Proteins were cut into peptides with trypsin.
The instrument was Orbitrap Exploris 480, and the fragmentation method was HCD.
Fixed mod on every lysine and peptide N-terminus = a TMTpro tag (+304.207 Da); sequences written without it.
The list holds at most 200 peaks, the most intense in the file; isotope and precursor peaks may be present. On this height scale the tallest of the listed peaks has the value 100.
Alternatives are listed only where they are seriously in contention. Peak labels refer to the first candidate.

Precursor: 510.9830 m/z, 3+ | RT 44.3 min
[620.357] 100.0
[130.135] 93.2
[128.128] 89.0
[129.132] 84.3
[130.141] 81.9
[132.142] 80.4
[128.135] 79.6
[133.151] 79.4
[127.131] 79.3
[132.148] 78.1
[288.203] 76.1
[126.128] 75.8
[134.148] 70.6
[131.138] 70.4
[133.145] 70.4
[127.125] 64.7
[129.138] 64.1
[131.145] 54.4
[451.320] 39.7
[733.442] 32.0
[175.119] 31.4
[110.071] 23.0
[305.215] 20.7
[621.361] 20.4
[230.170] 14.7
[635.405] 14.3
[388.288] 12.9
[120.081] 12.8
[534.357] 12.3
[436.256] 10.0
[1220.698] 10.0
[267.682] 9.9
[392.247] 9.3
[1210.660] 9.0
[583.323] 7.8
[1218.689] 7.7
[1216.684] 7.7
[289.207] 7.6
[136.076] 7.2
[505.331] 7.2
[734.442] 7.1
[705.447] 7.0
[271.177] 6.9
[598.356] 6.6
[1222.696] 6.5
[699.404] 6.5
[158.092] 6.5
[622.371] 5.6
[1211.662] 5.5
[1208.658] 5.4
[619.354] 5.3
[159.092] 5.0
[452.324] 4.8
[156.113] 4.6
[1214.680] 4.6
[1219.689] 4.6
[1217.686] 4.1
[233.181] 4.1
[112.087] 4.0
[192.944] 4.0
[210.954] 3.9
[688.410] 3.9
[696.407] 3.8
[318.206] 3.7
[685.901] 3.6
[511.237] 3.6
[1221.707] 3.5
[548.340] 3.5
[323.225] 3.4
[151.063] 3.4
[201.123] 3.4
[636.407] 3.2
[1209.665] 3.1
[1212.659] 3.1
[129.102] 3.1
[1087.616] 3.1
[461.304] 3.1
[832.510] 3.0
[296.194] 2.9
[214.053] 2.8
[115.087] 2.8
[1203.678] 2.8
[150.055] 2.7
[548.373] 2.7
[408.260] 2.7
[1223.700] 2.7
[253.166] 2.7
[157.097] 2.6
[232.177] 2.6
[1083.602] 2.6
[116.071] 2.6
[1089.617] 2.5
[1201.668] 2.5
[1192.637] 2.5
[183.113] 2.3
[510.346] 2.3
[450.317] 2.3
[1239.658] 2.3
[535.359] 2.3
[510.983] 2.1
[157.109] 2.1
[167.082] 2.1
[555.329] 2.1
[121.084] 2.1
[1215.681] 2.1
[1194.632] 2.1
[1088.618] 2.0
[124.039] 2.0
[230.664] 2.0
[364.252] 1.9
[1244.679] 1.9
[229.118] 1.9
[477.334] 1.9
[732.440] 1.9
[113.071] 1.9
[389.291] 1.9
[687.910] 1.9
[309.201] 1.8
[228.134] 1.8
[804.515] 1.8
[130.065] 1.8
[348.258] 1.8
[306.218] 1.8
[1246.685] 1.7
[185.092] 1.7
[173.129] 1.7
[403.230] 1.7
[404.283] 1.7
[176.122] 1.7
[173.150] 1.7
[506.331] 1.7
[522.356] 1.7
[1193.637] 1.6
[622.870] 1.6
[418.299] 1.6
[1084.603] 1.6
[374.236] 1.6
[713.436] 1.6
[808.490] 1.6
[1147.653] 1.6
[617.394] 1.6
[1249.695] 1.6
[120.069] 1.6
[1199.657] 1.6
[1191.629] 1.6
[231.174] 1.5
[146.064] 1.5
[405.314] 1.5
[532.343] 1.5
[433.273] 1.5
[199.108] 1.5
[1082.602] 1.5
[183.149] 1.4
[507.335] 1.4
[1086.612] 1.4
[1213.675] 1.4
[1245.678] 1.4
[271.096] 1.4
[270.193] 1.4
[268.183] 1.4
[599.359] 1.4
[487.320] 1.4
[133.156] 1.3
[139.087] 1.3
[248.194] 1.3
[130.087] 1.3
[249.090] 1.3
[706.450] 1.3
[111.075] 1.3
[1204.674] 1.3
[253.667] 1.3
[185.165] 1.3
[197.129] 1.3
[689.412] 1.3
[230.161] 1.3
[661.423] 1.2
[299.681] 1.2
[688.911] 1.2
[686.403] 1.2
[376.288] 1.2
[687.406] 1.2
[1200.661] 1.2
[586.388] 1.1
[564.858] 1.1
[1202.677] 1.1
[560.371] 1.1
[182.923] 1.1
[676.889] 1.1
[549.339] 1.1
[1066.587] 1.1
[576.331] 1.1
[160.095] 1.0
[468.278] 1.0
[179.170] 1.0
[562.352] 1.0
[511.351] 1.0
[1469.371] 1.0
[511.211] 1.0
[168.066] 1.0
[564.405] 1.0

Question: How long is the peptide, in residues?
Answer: The peptide has 7 residues.

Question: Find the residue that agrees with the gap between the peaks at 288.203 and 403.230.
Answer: The gap is 115.027, which matches aspartate (D), residue mass 115.027.

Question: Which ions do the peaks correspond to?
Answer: 175.119 y_1 +R | 288.203 y_2 +L | 403.230 y_3 +D | 436.256 b_1 +M | 583.323 b_2 +F | 696.407 b_3 +L | 564.858 b_4(2+) +K | 157.109 y_1-H2O | 158.092 y_1-NH3 | 270.193 y_2-H2O | 271.177 y_2-NH3 | 408.260 a_1 | 555.329 a_2 | 510.983 precursor(3+) | 661.423 internal LKD | 808.490 internal FLKD | 112.087 immonium R-NH3 | 120.081 immonium F | 305.215 cleaved tag | 126.128 tag reporter | 127.125 tag reporter | 127.131 tag reporter | 128.128 tag reporter | 128.135 tag reporter | 129.132 tag reporter | 129.138 tag reporter | 130.135 tag reporter | 130.141 tag reporter | 131.138 tag reporter | 131.145 tag reporter | 132.142 tag reporter | 132.148 tag reporter | 133.145 tag reporter | 133.151 tag reporter | 133.156 tag reporter | 134.148 tag reporter | 121.084 immonium F M+1 | 176.122 y_1 M+1 | 289.207 y_2 M+1 | 306.218 cleaved tag M+1

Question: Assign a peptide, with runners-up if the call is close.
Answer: MFLKDLR - 0.98

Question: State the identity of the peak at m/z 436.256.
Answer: The peak at m/z 436.256 is assigned to b_1, which represents the first residue (M), charge 1+.

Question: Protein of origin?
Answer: Zinc finger CCCH-type antiviral protein 1-like (ZC3HAV1L, Q96H79), residues 21 to 27.

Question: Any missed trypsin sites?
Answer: The number of missed sites is 1: after K4.